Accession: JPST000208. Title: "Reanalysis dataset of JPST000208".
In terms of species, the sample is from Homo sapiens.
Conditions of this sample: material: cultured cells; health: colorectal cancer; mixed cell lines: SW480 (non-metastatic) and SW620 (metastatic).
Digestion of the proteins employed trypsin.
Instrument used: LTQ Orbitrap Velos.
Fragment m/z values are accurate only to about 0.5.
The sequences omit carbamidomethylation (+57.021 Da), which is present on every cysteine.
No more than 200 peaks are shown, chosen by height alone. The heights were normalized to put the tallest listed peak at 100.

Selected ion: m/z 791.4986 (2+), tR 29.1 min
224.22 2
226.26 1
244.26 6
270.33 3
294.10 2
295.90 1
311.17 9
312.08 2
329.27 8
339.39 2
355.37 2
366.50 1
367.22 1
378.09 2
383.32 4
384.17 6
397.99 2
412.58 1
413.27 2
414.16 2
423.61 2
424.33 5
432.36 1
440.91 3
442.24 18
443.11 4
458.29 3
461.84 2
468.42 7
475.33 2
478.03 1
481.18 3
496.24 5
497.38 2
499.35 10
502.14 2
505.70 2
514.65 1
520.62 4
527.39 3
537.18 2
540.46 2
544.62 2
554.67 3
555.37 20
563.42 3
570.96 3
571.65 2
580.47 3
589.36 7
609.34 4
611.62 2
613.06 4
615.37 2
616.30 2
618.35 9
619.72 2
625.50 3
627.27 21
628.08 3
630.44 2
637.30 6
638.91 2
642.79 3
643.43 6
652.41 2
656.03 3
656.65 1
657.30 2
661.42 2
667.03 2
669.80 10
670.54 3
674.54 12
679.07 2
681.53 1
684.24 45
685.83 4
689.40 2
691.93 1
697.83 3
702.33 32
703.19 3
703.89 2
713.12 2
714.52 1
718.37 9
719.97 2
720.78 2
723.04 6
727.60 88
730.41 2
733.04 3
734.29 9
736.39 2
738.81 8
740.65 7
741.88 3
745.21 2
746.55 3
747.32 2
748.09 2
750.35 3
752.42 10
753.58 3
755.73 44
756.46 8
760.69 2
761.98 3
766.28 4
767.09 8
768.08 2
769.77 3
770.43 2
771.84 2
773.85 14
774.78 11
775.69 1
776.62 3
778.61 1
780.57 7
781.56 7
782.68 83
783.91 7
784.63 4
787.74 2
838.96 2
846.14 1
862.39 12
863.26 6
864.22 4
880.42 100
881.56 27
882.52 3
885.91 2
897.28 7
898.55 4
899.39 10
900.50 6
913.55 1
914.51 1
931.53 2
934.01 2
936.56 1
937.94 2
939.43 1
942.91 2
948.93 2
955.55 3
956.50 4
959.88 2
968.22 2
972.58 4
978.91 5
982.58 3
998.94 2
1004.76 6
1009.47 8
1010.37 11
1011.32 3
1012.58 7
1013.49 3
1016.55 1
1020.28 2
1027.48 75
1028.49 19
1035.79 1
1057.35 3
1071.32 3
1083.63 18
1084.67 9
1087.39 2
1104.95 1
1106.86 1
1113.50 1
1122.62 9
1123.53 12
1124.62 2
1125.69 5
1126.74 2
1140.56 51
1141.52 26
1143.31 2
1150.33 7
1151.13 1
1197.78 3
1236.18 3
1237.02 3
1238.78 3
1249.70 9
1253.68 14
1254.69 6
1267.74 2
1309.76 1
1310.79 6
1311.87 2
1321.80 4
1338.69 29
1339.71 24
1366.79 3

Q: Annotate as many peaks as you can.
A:
ion	m/z
y5	499.35
y6	627.27
y8	880.42
y9	1027.48
y10	1140.56
y11	1253.68
y12	1366.79
b4	442.24
b5	555.37
b6	702.33
b8	955.55
b9	1083.63
b11	1267.74
b12	1338.69
b12²⁺	669.80
b13²⁺	718.37
y4-H2O	384.17
y5-H2O	481.18
y8-H2O	862.39
y9-H2O	1009.47
y10-H2O	1122.62
y10-NH3	1123.53
y11-H2O²⁺	618.35
b3-H2O	311.17
b5-H2O	537.18
b11-H2O	1249.70
a4	414.16
y12²⁺ or b6-H2O	684.24
parent-H2O²⁺	782.68
b4 M+1	443.11
y6 M+1	628.08
b6 M+1	703.19
y8-H2O M+1	863.26
y8 M+1	881.56
y9 M+1	1028.49
b9 M+1	1084.67
y10-NH3 M+1	1124.62
y10 M+1	1141.52
y11 M+1	1254.69
b12 M+1	1339.71

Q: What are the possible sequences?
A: SKLILFPRKPSAPK
Estimated probability: 99%
Alternative assignments: -

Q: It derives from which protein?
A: Large ribosomal subunit protein eL13 (RPL13, P26373), residues 122 to 135.